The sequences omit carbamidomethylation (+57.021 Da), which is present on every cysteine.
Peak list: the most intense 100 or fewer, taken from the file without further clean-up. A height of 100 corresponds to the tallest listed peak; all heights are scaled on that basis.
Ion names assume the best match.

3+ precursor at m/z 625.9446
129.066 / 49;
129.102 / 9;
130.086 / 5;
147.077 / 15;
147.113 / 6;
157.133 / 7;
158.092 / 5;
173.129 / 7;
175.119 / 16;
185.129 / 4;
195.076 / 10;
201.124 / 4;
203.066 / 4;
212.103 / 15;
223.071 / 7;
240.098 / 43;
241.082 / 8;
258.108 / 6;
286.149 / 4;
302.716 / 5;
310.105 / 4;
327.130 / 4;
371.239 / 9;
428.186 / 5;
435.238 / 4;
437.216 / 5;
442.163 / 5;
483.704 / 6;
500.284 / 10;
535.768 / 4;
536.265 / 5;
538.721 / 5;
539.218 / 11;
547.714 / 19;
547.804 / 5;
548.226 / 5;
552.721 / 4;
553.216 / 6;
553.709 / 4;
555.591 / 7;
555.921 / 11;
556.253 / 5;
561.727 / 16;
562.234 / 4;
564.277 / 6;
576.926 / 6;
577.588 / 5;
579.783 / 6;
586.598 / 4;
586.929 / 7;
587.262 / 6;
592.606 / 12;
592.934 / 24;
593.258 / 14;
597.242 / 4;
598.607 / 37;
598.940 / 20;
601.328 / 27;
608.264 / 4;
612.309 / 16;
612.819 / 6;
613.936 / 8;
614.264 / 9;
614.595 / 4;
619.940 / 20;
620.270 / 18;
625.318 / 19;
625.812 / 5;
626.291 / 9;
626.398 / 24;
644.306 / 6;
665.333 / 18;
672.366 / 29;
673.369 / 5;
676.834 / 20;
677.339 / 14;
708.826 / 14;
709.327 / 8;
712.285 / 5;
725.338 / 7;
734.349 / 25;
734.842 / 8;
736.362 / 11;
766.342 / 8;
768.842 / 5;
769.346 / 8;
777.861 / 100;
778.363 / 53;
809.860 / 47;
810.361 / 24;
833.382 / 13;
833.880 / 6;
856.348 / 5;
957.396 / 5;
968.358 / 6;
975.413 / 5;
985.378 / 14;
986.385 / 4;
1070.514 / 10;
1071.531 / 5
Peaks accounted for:
y1 +R	175.12
y3 +LM[+15.9949]	435.24
y4 +E	564.28
y5 +T	665.33
y6 +A	736.36
y7(2+) +H	437.22
y9(2+) +RE	579.78
y10(2+) +E	644.31
y11(2+) +E	708.83
y12(2+) +D	766.34
y13(2+) +S	809.86
b2 +EQ	258.11
y1-NH3	158.09
y3-CH4SO	371.24
y4-CH4SO	500.28
y5-CH4SO	601.33
y6-CH4SO	672.37
y10-CH4SO(2+)	612.31
y11-CH4SO(2+)	676.83
y12-CH4SO(2+)	734.35
y13-CH4SO(2+)	777.86
b2-H2O	240.10
b2-NH3	241.08
b3-H2O	327.13
b4-H2O	442.16
b7-H2O	856.35
b8-H2O	985.38
b9-H2O(2+)	561.73
b10-H2O(2+)	597.24
b12-H2O(2+)	712.29
b13-H2O(2+)	768.84
prec-H2O(3+)	619.94
b9-H2O(2+) 13C	562.23
prec-H2O(3+) 13C	620.27
y6-CH4SO 13C	673.37
y11-CH4SO(2+) 13C	677.34
y11(2+) 13C	709.33
b13-H2O(2+) 13C	769.35
y13-CH4SO(2+) 13C	778.36
y13(2+) 13C	810.36
b8-H2O 13C	986.39
ID: EQSDEEREHATELM[+15.9949]R, 99%
Intensity explained: 55%
Bond coverage: 11 of 14
Taxon: Caenorhabditis elegans
Neutral mass: 1874.812 Da
Residues whose order the peaks leave open: E1-Q2, R7-E8, L13-M14

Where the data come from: Species listed for the study: Caenorhabditis elegans and Homo sapiens. Proteolysis was carried out with trypsin. The mass spectrometer used was Q Exactive HF, with HCD as the fragmentation method.